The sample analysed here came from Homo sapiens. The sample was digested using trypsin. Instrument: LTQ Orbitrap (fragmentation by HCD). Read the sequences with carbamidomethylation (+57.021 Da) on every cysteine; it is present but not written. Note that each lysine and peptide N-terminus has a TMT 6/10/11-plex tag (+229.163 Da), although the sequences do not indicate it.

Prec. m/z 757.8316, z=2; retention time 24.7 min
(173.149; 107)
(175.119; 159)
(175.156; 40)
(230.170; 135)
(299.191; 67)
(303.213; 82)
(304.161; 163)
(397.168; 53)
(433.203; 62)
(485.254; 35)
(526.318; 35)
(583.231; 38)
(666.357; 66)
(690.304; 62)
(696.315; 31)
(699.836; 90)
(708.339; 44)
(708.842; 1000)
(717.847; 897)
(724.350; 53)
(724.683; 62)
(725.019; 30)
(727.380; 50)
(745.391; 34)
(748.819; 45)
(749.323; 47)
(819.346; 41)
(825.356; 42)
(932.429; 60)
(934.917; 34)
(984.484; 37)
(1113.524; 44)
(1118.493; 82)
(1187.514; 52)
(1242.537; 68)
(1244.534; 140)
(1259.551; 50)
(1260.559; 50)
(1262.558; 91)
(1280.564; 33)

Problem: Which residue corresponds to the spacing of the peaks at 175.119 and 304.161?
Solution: That is a gap of 129.042, so it matches glutamate (E) (residue mass 129.043).

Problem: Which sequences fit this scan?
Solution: S[Phospho]GELEQEEER
Certainty: 99%

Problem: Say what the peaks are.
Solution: 708.842 is prec-H3PO4++, 304.161 is y2, 175.119 is y1, 230.170 is intact tag, 1118.493 is y9, 690.304 is y5, 433.203 is y3, 932.429 is y7, 397.168 is b1, 727.380 is b5-H3PO4, 749.323 is prec-NH3++, 748.819 is prec-H2O++, 1113.524 is b8-H3PO4, 825.356 is b5, 819.346 is y6, 583.231 is b3, 984.484 is b7-H3PO4, 485.254 is b3-H3PO4, 696.315 is b4

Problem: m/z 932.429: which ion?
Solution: The ion y7 gives the peak at m/z 932.429; it corresponds to the last 7 residues (LEQEEER), charge 1+.

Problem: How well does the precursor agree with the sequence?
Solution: The mass error is -0.9 ppm, as the calculated m/z is 757.8323.

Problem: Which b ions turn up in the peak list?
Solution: b1, b3, b4 and b5.

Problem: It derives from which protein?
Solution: Chromogranin-A (CHGA, P10645), residues 322 to 331.